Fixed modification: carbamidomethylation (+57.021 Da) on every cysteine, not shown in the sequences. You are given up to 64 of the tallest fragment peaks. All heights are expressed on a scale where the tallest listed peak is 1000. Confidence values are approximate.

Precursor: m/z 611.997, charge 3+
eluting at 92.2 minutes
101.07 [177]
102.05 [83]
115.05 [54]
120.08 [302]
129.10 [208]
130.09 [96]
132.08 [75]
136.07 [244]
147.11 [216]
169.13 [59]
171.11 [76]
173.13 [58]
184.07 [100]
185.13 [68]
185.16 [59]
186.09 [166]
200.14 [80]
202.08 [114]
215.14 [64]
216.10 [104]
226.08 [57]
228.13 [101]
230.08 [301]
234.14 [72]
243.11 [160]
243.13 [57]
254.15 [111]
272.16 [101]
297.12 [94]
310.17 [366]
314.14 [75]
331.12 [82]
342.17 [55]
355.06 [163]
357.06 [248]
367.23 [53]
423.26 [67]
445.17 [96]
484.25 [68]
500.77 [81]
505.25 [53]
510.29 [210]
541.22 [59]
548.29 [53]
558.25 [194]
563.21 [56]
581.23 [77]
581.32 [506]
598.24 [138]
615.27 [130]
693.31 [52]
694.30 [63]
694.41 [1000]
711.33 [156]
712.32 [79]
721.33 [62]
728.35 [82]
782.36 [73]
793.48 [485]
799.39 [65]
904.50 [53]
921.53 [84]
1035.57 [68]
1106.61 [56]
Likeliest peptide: NDTNLGLANQVIASLYK, almost certain
PTMs: none; Calculated mass: 1832.9632 Da; Explained intensity: 74%; Bond coverage: 15 of 16; Neutral mass: 1832.969 Da; Residues whose order the peaks leave open: N1-D2
Fragment ions:
101.07	immonium Q
129.10	y1-H2O+
130.09	y1-NH3+
136.07	immonium Y
147.11	y1+
171.11	internal-LG
185.13	internal-LA
186.09	internal-AN
200.14	internal-NL-CO
202.08	a2+
216.10	internal-TN
228.13	internal-NL
230.08	b2+
243.11	internal-NQ
254.15	internal-IAS-H2O
272.16	internal-IAS
310.17	y2+
314.14	internal-ANQ
331.12	b3+
342.17	internal-NQV
423.26	y3+
445.17	b4+
510.29	y4+
541.22	b5-NH3+
558.25	b5+
581.32	y5+
598.24	b6-NH3+
615.27	b6+
694.41	y6+
711.33	b7-NH3+
728.35	b7+
782.36	b8-NH3+
793.48	y7+
799.39	b8+
904.50	y8-NH3+
921.53	y8+
1035.57	y9+
1106.61	y10+

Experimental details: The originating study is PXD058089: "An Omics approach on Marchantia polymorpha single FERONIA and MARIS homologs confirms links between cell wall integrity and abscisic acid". The material is from Marchantia polymorpha. Recorded for this sample: run type: fraction series; material: thallus with rhizoids; pooled conditions: Tak-1, Tak-2, Mpfer-1, Mpmri-1; extract: strong cation exchange fractionation; fraction: SCX fraction 5. The peptides result from digestion with trypsin. Acquisition: HCD on Q Exactive Plus.